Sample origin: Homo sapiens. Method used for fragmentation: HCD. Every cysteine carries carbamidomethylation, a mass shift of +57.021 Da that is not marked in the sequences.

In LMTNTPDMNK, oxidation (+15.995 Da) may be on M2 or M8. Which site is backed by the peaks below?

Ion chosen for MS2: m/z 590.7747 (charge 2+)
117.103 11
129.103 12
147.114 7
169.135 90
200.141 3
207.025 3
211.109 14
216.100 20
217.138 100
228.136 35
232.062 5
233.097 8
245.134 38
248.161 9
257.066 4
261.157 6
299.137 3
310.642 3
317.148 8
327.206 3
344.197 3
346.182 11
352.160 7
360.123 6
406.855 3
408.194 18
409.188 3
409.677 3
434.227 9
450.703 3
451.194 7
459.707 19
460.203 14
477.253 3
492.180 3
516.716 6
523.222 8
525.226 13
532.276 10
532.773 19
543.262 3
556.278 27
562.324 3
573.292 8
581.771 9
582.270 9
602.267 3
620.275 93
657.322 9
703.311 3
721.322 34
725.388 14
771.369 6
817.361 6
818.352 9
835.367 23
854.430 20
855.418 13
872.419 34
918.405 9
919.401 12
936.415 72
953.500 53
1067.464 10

M8 is the site: LMTNTPDM[Oxidation]NK. The ions b2 at 245.134, y5 at 620.275 and y8 at 936.415 fit M8 and not M2.

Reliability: firm, 99%
Fragment matches:
129.103,y1-H2O
147.114,y1
216.100,int(TN)
217.138,a2
233.097,int(MT)
245.134,b2
261.157,y2
299.137,int(TNT-H2O)
310.642,y5^2+
317.148,int(TNT)
344.197,y3-CH4SO
346.182,b3
352.160,y6-H2O^2+
360.123,int(PDM[Oxidation])
408.194,y3
409.677,y7-NH3^2+
459.707,y8-H2O^2+
460.203,y8-NH3^2+
523.222,y4
525.226,y9-H2O^2+
543.262,b5-H2O
556.278,y5-CH4SO
581.771,precursor-H2O^2+
582.270,precursor-H2O^2+ isotope
602.267,y5-H2O
620.275,y5
657.322,y6-CH4SO
703.311,y6-H2O
721.322,y6
771.369,y7-CH4SO
817.361,y7-H2O
835.367,y7
872.419,y8-CH4SO
918.405,y8-H2O
936.415,y8
1067.464,y9